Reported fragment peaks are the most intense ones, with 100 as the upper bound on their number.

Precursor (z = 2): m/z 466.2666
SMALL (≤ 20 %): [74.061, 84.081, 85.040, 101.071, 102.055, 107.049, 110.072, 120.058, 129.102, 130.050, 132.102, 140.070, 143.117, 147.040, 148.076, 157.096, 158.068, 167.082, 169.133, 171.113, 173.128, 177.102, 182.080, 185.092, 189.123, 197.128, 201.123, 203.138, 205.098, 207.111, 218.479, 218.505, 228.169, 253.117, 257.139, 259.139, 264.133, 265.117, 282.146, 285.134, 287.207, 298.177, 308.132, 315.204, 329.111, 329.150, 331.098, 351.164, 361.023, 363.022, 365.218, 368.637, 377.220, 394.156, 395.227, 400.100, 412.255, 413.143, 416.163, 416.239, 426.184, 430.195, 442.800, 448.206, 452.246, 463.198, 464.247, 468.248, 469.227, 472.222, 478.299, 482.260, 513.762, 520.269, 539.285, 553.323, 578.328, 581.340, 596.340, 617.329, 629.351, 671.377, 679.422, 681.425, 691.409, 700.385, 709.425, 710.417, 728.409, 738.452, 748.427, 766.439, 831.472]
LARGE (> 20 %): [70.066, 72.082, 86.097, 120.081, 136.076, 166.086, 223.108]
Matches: {"KVSPPSLGF": 0.99}
Formula: C44H70N10O12
Theoretical neutral mass: 930.5175 Da
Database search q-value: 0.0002
Precursor neutral mass: 930.519 Da
Order not shown by the fragments: K1-V2, P5-S6
Explained peaks: 86.097 -> imm L/I, 120.081 -> imm F, 166.086 -> y1, 223.108 -> y2, 70.066 -> imm P, 72.082 -> imm V, 84.081 -> imm K-NH3, 617.329 -> y6, 596.340 -> b6, 578.328 -> b6-H2O, 709.425 -> b7, 167.082 -> internal SP-H2O, 171.113 -> internal LG, 766.439 -> b8, 148.076 -> y1-H2O, 315.204 -> b3, 395.227 -> b4-NH3, 681.425 -> a7, 185.092 -> internal SP, 143.117 -> internal LG-CO, 298.177 -> b3-NH3, 282.146 -> internal SPP, 691.409 -> b7-H2O, 157.096 -> internal SP-CO, 412.255 -> b4, 264.133 -> internal SPP-H2O, 173.128 -> internal SL-CO, 748.427 -> b8-H2O, 287.207 -> a3, 738.452 -> a8, 228.169 -> b2, 201.123 -> internal SL, 205.098 -> y2-H2O

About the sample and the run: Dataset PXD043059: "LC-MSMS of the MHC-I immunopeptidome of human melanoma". Biological source: Homo sapiens. No protease was used to prepare these peptides. For these measurements the instrument was orbitrap.